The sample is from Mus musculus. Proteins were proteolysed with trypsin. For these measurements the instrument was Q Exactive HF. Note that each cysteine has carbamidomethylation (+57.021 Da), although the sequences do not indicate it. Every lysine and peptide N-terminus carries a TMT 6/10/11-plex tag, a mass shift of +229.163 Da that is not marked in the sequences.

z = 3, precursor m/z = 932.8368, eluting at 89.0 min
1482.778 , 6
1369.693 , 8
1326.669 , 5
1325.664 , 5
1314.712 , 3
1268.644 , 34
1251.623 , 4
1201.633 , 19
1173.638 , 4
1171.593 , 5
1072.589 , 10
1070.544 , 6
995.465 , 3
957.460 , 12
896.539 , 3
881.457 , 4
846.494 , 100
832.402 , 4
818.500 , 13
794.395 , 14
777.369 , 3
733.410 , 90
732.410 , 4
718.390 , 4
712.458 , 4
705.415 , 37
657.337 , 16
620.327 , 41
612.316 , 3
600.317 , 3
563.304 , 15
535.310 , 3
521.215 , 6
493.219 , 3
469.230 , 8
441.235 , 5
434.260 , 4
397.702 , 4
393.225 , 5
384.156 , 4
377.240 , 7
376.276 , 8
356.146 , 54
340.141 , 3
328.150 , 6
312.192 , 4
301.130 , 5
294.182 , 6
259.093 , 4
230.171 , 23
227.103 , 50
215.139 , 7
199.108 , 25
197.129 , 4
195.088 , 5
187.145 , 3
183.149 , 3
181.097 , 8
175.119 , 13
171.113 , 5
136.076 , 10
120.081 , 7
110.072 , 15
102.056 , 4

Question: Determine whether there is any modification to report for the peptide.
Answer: No, none to report.

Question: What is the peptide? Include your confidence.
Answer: FGEGLLPEEILTPTLYHGYYVR
Certainty: 0.99
Competing matches: none found

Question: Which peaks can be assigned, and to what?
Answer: 102.056 [Imm-E]; 110.072 [Imm-H]; 120.081 [Imm-F]; 136.076 [Imm-Y]; 171.113 [int(GL)]; 175.119 [y1]; 181.097 [int(TP-H2O)]; 187.145 [int(LT-CO)]; 195.088 [int(HG)]; 197.129 [int(LT-H2O)]; 199.108 [int(TP)]; 215.139 [int(LT)]; 227.103 [int(PE)]; 230.171 [whole tag]; 259.093 [int(EE)]; 294.182 [int(LTP-H2O)]; 301.130 [int(YH)]; 312.192 [int(LTP)]; 356.146 [int(PEE)]; 377.240 [b1]; 384.156 [int(GYY)]; 397.702 [y6²⁺]; 434.260 [b2]; 469.230 [int(LPEE)]; 521.215 [int(YHGY)]; 535.310 [a3]; 563.304 [b3]; 600.317 [y4]; 612.316 [int(PTLYH)]; 620.327 [b4]; 657.337 [y5]; 705.415 [a5]; 733.410 [b5]; 777.369 [y6-NH3]; 794.395 [y6]; 818.500 [a6]; 846.494 [b6]; 957.460 [y7]; 1070.544 [y8]; 1072.589 [b8]; 1171.593 [y9]; 1173.638 [a9]; 1201.633 [b9]; 1251.623 [y10-NH3]; 1268.644 [y10]; 1314.712 [b10]; 1369.693 [y11]; 1482.778 [y12]

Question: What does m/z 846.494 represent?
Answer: Peak at m/z 846.494, assigned b6: the first 6 residues (FGEGLL), charge 1+.

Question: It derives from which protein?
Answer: Heat shock protein beta-2 (Hspb2, Q99PR8), residues 29 to 50.

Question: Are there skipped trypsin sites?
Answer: None present.

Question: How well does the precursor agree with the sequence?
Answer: m/z calculated: 932.8318. Resulting error: +5.3 ppm.